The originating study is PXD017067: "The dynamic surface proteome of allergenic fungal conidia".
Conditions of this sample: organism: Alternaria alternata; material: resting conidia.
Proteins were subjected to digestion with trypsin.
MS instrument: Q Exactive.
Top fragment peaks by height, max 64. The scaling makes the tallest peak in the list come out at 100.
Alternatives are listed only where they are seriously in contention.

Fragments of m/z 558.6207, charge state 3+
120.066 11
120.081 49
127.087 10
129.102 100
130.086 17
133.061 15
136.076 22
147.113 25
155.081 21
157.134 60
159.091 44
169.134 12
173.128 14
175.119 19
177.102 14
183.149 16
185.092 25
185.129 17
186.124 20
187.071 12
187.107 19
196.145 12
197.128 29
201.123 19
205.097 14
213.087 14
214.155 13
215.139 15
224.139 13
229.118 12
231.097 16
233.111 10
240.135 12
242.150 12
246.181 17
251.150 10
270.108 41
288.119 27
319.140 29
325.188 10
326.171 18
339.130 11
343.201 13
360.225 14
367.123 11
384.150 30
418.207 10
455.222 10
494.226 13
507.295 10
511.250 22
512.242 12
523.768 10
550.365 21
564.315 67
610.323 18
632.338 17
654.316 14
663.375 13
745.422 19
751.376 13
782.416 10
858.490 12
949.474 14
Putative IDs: {"QLTEGVPGDNVGFNVK": "secure"}
Modified residues: none
Monoisotopic mass: 1672.8420 Da
Error: -1.1 ppm
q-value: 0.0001
Precursor neutral mass: 1672.840 Da
Termini: one end was not made by the enzyme
Labelled peaks: 147.113 is y1+ | 246.181 is y2+ | 360.225 is y3+ | 507.295 is y4+ | 564.315 is y5+ | 663.375 is y6+ | 949.474 is y9+ | 523.768 is y10++ | 242.150 is b2+ | 343.201 is b3+ | 782.416 is b8+ | 129.102 is y1-H2O+ | 130.086 is y1-NH3+ | 224.139 is b2-H2O+ | 325.188 is b3-H2O+ | 326.171 is b3-NH3+ | 511.250 is b5-H2O+ | 512.242 is b5-NH3+ | 610.323 is b6-H2O+ | 214.155 is a2+ | 270.108 is internal-PGD | 288.119 is internal-TEG | 319.140 is internal-GFN | 384.150 is internal-PGDN | 418.207 is internal-NVGF | 120.081 is imm. F